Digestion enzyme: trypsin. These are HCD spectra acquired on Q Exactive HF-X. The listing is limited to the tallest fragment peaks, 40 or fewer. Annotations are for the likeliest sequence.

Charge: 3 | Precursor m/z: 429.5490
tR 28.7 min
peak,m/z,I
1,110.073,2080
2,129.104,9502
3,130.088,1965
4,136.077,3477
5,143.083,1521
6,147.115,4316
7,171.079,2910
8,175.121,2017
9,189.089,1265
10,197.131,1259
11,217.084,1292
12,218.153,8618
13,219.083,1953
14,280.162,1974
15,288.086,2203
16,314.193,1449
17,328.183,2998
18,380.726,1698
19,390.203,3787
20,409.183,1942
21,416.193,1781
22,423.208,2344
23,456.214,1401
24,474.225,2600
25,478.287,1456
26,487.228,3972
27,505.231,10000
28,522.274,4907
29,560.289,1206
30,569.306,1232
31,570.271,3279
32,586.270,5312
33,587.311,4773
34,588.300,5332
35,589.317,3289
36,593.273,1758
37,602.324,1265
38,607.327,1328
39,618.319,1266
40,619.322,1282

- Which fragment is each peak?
  - Imm-Y, 136.077
- y1, 175.121
- b4, 416.193
- y3, 423.208
- y8-NH3(2+), 456.214
- b5, 487.228
- y4-CH4SO, 522.274
- b6-H2O, 570.271
- y4, 586.270

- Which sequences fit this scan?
  * RSDGATLYM[Oxidation]TR	very high

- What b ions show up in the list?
  b4 and b5.